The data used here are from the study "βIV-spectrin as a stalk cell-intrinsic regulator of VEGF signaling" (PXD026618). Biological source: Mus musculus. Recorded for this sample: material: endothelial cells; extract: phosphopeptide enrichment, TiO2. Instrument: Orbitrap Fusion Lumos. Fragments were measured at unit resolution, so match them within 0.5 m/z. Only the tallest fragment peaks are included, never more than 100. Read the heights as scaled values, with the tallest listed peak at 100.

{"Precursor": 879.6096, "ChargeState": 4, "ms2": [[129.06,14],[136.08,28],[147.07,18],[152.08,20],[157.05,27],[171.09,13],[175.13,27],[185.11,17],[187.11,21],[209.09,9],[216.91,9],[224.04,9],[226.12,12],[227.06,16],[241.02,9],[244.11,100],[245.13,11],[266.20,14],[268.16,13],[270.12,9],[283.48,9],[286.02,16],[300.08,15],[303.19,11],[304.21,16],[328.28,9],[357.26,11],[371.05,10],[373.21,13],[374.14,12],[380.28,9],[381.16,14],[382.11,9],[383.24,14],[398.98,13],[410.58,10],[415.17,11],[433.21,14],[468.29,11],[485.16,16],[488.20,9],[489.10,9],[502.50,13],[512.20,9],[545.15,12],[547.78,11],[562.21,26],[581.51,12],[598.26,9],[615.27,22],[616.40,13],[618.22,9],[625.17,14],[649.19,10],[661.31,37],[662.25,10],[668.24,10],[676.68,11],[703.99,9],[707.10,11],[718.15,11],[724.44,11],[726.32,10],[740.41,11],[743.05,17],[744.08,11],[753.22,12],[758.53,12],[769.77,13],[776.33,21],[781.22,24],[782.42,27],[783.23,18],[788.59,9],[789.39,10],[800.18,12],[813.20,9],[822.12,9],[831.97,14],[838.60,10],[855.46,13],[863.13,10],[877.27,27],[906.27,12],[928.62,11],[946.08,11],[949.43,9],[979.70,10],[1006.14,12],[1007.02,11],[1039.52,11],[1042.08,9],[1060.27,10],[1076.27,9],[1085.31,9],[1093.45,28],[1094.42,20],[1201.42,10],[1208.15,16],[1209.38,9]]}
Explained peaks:
y1 +R: 175.13
y2 +E: 304.21
y3 +E: 433.21
y4 +E: 562.21
y5 +V: 661.31
y6 +D: 776.33
y9 +SET: 1093.45
b2 +SP: 185.11
y3-H2O: 415.17
b3-H2O: 268.16
b4-H2O: 381.16
a2 or y1-H2O: 157.05
y5 iso1: 662.25
y9 iso1: 1094.42
Candidates, best first:
- SPTLGEDS(ph)DTEVDEDHKPGFADSETDVEEER: uncertain
- SPTLGEDSDT(ph)EVDEDHKPGFADSETDVEEER: outside chance
- SPTLGEDSDTEVDEDHKPGFADS(ph)ETDVEEER: outside chance
Protein match: Mediator of DNA damage checkpoint protein 1 (Mdc1, Q5PSV9); Species: Mus musculus; Measured neutral mass: 3514.409 Da